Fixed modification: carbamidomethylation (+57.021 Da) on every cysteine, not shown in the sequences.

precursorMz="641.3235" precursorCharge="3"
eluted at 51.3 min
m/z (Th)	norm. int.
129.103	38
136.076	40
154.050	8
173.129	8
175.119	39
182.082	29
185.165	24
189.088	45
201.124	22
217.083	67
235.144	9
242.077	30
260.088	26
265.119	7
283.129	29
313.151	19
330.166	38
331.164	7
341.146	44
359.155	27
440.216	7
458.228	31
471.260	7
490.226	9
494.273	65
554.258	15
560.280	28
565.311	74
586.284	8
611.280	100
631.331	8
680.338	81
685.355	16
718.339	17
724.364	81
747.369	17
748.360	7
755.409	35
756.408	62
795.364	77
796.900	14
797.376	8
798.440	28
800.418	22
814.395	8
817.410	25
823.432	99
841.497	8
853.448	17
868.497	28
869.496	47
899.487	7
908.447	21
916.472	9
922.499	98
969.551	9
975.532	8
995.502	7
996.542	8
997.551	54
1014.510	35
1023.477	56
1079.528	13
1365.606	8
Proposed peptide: SELVKDQVDLDDAGYVR
Reliability: 0.99
Alternatives: none close
Modified residues: none | Elemental formula: C82H132N22O31 | Theoretical neutral mass: 1920.9429 Da | Precursor error: +3.0 ppm | Matched intensity: 37% | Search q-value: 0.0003
Interpreted peaks:
- y1+, 175.119
- y4+, 494.273
- y5+, 565.311
- y6+, 680.338
- y7+, 795.364
- y8+, 908.447
- y9+, 1023.477
- y13++, 747.369
- y14++, 796.900
- y15++, 853.448
- b2+, 217.083
- b3+, 330.166
- b7+, 800.418
- b8+, 899.487
- b9+, 1014.510
- a2+, 189.088
- internal VKDQ, 471.260
- imm Y, 136.076

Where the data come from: Enzymatic digestion was performed using trypsin. Acquisition: HCD on Q Exactive.